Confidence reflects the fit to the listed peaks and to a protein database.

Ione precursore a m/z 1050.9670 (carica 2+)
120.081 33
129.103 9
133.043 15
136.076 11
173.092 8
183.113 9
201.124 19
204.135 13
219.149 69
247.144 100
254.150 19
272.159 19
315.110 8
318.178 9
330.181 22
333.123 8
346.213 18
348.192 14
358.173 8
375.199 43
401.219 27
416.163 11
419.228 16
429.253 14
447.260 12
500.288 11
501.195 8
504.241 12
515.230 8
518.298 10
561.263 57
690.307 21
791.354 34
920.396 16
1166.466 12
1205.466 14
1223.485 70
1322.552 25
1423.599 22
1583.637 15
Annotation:
120.081 → immonium F
129.103 → y1-18
133.043 → immonium C(cam)
173.092 → TA internal
183.113 → VT-18 internal
201.124 → VT internal
204.135 → y2
219.149 → a2
247.144 → b2
254.150 → VTA-18 internal
272.159 → VTA internal
315.110 → TAC[Carbamidomethyl]-18 internal
318.178 → y3
330.181 → FVT-18 internal
333.123 → TAC[Carbamidomethyl] internal
346.213 → b3
348.192 → FVT internal
358.173 → y4-17
375.199 → y4
419.228 → FVTA internal
429.253 → b4-18
447.260 → b4
500.288 → b5-18
504.241 → y5
518.298 → b5
561.263 → y6
690.307 → y7
791.354 → y8
920.396 → y9
1166.466 → y11
1205.466 → y12-18
1223.485 → y12
1322.552 → y13
1423.599 → y14
1583.637 → y15
Top candidate: VFVTAC[Carbamidomethyl]TVGDMETEGEGNGK
Confidence in the match: 0.99
PTMs: carbamidomethylation on C6; Calculated monoisotopic mass: 2099.9140 Da; Precursor error: +2.6 ppm; Explained intensity: 92%; Cleavages seen: 16 of 19; Stretches of unproven order: V1-F2, D10-M11, G19-K20

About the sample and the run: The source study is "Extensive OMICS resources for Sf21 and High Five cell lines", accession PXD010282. The study covers Spodoptera frugiperda and Trichoplusia ni. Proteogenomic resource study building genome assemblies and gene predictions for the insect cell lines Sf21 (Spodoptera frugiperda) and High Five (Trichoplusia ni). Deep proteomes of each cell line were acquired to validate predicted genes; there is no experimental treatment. The sample: strain: Sf21; material: cells; extract: tryptic peptides, high pH reversed-phase prefractionated; method: MaxQuant Andromeda peak list, HCD FTMS. Proteins were digested with trypsin. The software merged each recognised isotope cluster into one peak at charge 1.